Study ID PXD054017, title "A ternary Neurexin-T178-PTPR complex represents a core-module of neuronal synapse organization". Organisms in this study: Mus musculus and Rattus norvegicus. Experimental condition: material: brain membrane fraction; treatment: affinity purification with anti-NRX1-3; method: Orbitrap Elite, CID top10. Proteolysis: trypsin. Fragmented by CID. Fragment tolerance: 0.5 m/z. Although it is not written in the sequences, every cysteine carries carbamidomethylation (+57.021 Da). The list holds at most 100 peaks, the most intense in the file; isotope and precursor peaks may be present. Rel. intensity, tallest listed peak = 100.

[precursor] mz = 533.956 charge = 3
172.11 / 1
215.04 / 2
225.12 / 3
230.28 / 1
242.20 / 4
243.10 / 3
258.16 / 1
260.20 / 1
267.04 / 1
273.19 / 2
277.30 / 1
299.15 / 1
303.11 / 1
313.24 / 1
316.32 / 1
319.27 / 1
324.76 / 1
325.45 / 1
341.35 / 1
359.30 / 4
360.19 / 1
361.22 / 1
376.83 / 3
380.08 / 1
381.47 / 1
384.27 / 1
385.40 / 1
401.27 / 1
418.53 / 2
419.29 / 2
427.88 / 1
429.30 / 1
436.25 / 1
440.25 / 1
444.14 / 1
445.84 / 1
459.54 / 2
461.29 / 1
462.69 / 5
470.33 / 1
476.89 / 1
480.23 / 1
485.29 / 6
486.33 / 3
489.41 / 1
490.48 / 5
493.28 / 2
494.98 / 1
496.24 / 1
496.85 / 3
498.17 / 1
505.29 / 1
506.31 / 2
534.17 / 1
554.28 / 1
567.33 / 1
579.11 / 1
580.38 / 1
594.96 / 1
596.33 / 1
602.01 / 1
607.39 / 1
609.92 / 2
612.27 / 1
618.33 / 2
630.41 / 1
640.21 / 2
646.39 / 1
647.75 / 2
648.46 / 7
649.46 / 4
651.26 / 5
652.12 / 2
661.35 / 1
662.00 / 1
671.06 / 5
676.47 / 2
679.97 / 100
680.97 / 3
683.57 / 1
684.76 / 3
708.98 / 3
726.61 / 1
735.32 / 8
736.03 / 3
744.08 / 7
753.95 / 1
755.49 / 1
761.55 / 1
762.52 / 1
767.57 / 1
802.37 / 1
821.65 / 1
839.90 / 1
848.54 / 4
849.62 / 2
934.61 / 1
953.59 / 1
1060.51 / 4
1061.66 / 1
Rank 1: LQGLKPN(deam)SLYYFR [probable, 95%]
Cleavages seen: 7 of 12
Precursor neutral mass: 1598.846 Da
Order taken from the database: L4-K5, P6-N7, S8-L9, Y11-R13
Fragment annotation: y3 = 485.29, y4 = 648.46, y6 = 848.54, y8 = 1060.51, y10^2 = 651.26, y11^2 = 679.97, y12^2 = 744.08, b2 = 242.20, b7^2 = 376.83, y11-H2O^2 = 671.06, b2-NH3 = 225.12, y3 isotope = 486.33, y6 isotope = 849.62, y8 isotope = 1061.66